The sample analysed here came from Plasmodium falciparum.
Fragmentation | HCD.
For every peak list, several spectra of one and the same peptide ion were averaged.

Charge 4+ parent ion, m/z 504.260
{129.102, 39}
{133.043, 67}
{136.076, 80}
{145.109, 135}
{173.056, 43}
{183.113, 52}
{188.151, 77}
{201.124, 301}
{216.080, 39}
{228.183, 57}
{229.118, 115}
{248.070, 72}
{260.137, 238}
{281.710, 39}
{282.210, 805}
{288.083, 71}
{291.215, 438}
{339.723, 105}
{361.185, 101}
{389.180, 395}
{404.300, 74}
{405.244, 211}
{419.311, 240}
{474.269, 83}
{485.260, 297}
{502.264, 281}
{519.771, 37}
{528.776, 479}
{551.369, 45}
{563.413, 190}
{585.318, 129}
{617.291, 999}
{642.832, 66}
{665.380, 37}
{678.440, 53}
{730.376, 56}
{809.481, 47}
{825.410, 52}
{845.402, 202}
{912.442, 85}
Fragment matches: y1 +K(+144.10) at 291.215; y2 +K(+144.10) at 563.413; y2²⁺ at 282.210; y3 +D at 678.440; y3²⁺ at 339.723; y4 +M at 809.481; y4²⁺ at 405.244; y5²⁺ +C(+57.02) at 485.260; y6²⁺ +S at 528.776; y7²⁺ +L at 585.318; y8²⁺ +D at 642.832; b1 +(+144.10)-D at 260.137; b2 +E at 389.180; b3 +L at 502.264; b4 +D at 617.291; b5 +I at 730.376; b6 +D at 845.402; y6-H2O²⁺ at 519.771; a2 at 361.185; a3 at 474.269; LS-H2O internal at 183.113; LS internal at 201.124; LD internal at 229.118; SC(+57.02) internal at 248.070; imm. C(cam) at 133.043; whole tag at 145.109
Match: (+144.10)-DELDIDLSC(+57.02)MDK(+144.10)K(+144.10)
Chance of being right: 99%
Could also be: n/a
Elemental formula: C76[13C]9H144N19[15N]3O29S2 | Monoisotopic mass: 2013.0124 Da | Intensity explained: 86% | Backbone bonds with an ion: 12 of 12 | Protein match: Adenosine deaminase (ADA, Q8IJA9) | Taxon: Plasmodium falciparum | Order taken from the database: none